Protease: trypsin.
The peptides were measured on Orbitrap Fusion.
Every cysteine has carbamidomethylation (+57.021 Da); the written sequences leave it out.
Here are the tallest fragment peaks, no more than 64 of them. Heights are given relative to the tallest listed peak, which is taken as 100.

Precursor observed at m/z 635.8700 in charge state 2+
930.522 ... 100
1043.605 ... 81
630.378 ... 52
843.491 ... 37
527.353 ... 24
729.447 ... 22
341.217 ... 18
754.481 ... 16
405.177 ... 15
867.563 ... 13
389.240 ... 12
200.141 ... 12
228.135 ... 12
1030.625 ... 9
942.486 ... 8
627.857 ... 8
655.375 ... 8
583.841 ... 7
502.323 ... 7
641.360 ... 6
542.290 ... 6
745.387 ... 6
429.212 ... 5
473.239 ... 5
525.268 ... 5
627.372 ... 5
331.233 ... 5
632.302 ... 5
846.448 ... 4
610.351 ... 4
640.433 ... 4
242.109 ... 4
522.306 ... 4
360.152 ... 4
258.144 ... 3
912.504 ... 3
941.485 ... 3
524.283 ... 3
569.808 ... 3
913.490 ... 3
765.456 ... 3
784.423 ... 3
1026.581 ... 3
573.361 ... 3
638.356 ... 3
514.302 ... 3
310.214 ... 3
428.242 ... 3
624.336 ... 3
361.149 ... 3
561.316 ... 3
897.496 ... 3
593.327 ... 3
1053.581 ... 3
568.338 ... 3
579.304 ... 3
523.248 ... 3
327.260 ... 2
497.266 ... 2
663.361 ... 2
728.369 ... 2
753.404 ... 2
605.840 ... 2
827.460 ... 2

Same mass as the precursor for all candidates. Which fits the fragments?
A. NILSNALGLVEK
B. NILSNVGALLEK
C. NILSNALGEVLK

NILSNVGALLEK, choice B.

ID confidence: very high, 99%
Peaks accounted for: {"389.240": "y3", "502.323": "y4", "573.361": "y5", "630.378": "y6", "729.447": "y7", "843.491": "y8", "930.522": "y9", "1043.605": "y10", "522.306": "y10++", "228.135": "b2", "341.217": "b3", "542.290": "b5", "641.360": "b6", "258.144": "y2-H2O", "912.504": "y9-H2O", "913.490": "y9-NH3", "1026.581": "y10-NH3", "524.283": "b5-H2O", "525.268": "b5-NH3", "624.336": "b6-NH3", "200.141": "a2"}